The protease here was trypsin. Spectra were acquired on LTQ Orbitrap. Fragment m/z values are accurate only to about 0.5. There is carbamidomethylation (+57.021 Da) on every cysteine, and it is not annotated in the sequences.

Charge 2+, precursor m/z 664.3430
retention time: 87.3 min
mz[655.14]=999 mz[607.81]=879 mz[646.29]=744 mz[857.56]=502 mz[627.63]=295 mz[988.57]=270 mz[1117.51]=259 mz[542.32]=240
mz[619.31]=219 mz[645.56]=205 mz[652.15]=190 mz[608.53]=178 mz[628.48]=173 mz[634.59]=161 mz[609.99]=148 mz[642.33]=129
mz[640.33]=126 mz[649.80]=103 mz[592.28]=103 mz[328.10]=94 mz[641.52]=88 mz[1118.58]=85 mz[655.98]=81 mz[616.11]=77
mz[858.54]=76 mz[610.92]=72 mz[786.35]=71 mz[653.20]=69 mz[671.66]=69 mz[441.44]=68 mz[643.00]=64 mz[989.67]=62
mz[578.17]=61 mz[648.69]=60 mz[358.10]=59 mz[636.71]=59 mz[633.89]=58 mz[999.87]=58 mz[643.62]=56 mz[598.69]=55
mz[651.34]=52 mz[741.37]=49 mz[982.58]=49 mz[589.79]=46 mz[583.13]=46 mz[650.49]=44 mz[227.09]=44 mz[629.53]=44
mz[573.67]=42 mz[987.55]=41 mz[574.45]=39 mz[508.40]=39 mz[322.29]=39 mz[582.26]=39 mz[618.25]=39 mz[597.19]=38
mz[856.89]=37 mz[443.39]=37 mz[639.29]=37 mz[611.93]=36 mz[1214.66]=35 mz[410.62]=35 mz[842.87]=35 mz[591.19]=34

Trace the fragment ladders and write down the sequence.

The precursor at m/z 664.3430, charge 2+, has a neutral mass of 1326.671 Da.

Here is the y series, read from the C-terminus and starting from water plus a proton (19.018):
y? 328.10: +309.08 = a stretch of undetermined residues
y? 441.44: +113.34 = L/I
y? 542.32: +100.88 = T
y? 857.56: +315.24 = a gap, perhaps E + W
y? 988.57: +131.01 = M
y? 1117.51: +128.94 = E
y? 1214.66: +97.15 = P
MH+ minus the last y ion: 113.02 = L/I

Putting the steps together: LPEM[315.24 Da]TL[309.08 Da]. This is not a full sequence. L is written for L/I.

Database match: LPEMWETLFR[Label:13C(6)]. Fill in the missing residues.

- WE: calculated 315.122, observed 315.24
- FR[Label:13C(6)]: calculated 309.190, observed 309.08
The peptide's calculated mass is 1326.674 Da.

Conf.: confident, 99%
What each peak is:
mz,ion
322.29,b(3)-H2O
328.10,y(2)
441.44,y(3)
542.32,y(4)
607.81,y(9)++
639.29,b(5)-H2O
655.14,p-H2O++
786.35,b(6)
857.56,y(6)
858.54,y(6) isotope
982.58,b(8)-H2O
988.57,y(7)
989.67,y(7) isotope
1117.51,y(8)
1118.58,y(8) isotope
1214.66,y(9)